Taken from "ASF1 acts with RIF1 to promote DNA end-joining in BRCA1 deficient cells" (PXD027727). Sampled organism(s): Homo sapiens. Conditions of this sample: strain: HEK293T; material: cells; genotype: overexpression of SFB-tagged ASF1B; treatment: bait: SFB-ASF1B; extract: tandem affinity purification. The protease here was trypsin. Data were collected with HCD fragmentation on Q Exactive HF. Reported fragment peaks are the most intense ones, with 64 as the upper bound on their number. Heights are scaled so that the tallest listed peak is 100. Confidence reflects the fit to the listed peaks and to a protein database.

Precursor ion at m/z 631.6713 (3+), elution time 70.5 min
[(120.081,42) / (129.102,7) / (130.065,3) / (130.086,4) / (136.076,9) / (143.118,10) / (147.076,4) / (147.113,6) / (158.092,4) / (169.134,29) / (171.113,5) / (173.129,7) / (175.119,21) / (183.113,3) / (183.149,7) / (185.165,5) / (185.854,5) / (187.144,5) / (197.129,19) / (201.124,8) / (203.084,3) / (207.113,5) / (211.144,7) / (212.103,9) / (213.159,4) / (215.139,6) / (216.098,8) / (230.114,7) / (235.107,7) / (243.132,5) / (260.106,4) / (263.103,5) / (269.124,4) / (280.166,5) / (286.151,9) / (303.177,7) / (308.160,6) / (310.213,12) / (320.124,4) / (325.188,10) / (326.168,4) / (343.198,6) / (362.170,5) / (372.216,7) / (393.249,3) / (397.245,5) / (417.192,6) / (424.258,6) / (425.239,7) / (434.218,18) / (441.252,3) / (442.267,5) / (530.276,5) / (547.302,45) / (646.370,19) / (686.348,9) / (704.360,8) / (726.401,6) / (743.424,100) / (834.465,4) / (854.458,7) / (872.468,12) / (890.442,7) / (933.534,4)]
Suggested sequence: QTIVFDFGLEPVLMQR (near certain, 99%)
Precursor mass error: +2.9 ppm
Protein match: Probable helicase with zinc finger domain (HELZ, P42694)
Position in protein: 363-378
Species: Homo sapiens
Neutral mass: 1891.992 Da
Residues whose order the peaks leave open: Q1-T2, F5-D6, F7-L9
Peak annotations: immonium F (120.08), int. GL-CO (143.12), y1-NH3 (158.09), int. PV-CO (169.13), int. GL (171.11), y1 (175.12), int. IV-CO (185.17), int. TI-CO (187.14), int. PV (197.13), b2-H2O (212.10), int. IV (213.16), int. TI (215.14), b2 (230.11), int. FD-CO (235.11), int. LE (243.13), int. MQ (260.11), int. FD (263.10), y2-NH3 (286.15), y2 (303.18), int. PVL (310.21), int. DFG (320.12), b3-H2O (325.19), b3-NH3 (326.17), b3 (343.20), int. VFD (362.17), y6 2+ (372.22), y3-NH3 (417.19), b4-H2O (424.26), b4-NH3 (425.24), y3 (434.22), int. PVLM (441.25), b4 (442.27), y4-NH3 (530.28), y4 (547.30), y5 (646.37), b6-H2O (686.35), b6 (704.36), y6-NH3 (726.40), y6 (743.42), y7-H2O (854.46), y7 (872.47), b8-H2O (890.44)